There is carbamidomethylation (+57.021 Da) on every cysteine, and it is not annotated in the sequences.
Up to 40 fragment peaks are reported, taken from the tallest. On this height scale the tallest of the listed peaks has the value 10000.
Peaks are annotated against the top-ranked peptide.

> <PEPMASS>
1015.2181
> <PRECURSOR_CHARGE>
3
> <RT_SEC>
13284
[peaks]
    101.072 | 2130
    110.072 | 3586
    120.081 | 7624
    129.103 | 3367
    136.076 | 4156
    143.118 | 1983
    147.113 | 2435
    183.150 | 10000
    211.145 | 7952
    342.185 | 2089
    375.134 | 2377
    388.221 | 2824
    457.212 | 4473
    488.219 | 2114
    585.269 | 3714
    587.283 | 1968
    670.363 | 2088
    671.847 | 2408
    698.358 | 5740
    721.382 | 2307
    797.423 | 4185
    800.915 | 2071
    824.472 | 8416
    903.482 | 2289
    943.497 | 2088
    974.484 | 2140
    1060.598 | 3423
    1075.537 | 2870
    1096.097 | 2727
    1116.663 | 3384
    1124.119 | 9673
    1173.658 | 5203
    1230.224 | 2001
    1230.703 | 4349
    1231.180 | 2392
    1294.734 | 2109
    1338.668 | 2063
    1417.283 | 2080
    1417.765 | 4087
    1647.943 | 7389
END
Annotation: y1+ 147.113, y10+ 1116.663, y15+ 1647.943, y15++ 824.472, y22++ 1124.119, y23++ 1173.658, b2+ 211.145, b3+ 342.185, b4+ 457.212, b5+ 585.269, b6+ 698.358, b7+ 797.423, y1-H2O+ 129.103, a2+ 183.150, a6+ 670.363, MDQ internal 375.134, IMDQ internal 488.219, Q immonium 101.072, H immonium 110.072, F immonium 120.081
Proposed peptides:
  PIMDQLVGAAETGIPFSSLGPQAHLRPLK (prob. 90%)
Mods: none
Theoretical neutral mass: 3042.6325 Da
Precursor error: +0.0 ppm
Intensity explained: 65%
Protein: T-box transcription factor TBX3 (TBX3, O15119)
Residues: 63-91
Precursor neutral mass: 3042.632 Da

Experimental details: The biological source of the sample is Homo sapiens. Experimental condition: material: cells; extract: HLA class I bound peptides (immunoprecipitation); fraction: SCX fraction 3. Fragmentation method: HCD.